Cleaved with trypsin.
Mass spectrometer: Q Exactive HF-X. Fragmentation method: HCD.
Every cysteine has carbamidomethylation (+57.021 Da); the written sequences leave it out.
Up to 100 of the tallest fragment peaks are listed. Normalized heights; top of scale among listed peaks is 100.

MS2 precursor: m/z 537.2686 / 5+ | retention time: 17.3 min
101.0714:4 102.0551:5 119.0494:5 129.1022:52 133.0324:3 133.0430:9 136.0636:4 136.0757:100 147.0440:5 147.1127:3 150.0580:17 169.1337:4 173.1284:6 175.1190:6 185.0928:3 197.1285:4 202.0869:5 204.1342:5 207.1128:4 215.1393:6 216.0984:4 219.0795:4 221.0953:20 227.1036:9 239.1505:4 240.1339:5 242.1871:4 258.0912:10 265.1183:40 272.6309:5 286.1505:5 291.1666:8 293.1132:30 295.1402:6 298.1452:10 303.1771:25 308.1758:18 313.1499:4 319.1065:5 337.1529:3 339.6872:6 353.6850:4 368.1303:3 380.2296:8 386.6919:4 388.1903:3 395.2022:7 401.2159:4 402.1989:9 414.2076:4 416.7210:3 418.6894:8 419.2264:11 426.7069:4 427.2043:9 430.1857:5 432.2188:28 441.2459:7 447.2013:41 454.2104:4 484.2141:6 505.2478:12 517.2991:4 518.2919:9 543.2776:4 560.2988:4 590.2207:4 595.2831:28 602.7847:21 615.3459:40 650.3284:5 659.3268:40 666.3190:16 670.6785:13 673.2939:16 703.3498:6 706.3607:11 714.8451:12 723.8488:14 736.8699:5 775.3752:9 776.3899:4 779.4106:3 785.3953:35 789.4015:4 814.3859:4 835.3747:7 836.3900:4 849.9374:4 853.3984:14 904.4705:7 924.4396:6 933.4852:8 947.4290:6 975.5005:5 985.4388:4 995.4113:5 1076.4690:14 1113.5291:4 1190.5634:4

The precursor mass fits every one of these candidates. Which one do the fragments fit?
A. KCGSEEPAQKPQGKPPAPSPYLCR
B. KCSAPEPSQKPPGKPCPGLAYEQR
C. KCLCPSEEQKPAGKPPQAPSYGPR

Option: B; peptide: KCSAPEPSQKPPGKPCPGLAYEQR. Match counts for b and y ions: 2 for A, 18 for B and 5 for C.

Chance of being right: 99%
Labelled peaks: y(1) at 175.1190; y(2) at 303.1771; y(3) at 432.2188; y(4) at 595.2831; y(4)++ at 298.1452; y(5) at 666.3190; y(6) at 779.4106; y(8) at 933.4852; y(10) at 1190.5634; y(13)++ at 736.8699; y(14)++ at 785.3953; y(18)+++ at 670.6785; b(4) at 447.2013; b(5)++ at 272.6309; b(6) at 673.2939; b(6)++ at 337.1529; b(9) at 985.4388; b(10) at 1113.5291; y(2)-NH3 at 286.1505; y(3)-H2O at 414.2076; y(14)-H2O++ at 776.3899; y(16)-H2O++ at 904.4705; b(2)-H2O++ at 136.0636; b(9)-H2O++ at 484.2141; int(PSQ-H2O) at 295.1402; int(PSQ) at 313.1499; int(CSA) at 319.1065; int(KPPG) at 380.2296; int(PSQK) at 441.2459; immonium Q at 101.0714; immonium E at 102.0551; immonium C(cam) at 133.0430; immonium Y at 136.0757
Likely also present: YEIKEGDCPVQSGK (3+, m/z 537.26): y(1) at 147.1127; y(2) at 204.1342; y(3) at 291.1666; b(2) at 293.1132; y(4) at 419.2264; y(5) at 518.2919; y(6) at 615.3459; y(7) at 775.3752; y(9) at 947.4290; b(8) at 995.4113; y(10) at 1076.4690